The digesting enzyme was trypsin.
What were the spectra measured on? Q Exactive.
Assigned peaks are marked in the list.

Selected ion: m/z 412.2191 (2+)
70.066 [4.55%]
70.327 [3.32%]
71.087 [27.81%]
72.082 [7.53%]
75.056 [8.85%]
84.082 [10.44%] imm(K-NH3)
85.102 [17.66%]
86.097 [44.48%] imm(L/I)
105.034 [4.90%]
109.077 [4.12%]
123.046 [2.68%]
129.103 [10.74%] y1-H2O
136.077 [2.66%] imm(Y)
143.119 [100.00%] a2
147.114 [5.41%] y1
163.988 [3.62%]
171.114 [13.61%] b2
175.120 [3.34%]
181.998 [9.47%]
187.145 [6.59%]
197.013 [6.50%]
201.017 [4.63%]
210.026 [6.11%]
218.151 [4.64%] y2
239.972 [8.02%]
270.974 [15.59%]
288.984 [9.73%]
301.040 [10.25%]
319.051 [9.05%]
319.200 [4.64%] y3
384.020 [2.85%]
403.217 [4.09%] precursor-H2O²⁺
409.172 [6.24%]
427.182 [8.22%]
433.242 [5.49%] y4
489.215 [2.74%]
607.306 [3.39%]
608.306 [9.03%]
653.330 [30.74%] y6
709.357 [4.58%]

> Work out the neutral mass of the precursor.
M = (m/z − 1.00728) × 2 = 822.424 Da.

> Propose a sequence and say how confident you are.
GIGYNTAK (0.99)

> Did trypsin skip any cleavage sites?
Missed sites: 0.

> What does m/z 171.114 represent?
The peak at m/z 171.114 belongs to b2, i.e. the first 2 residues (GI), charge 1+.

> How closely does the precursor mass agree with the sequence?
+0.1 ppm, based on a calculated m/z of 412.2191.

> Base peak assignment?
The ion observed at m/z 143.119 is a2. It represents the first 2 residues (GI), charge 1+, minus CO.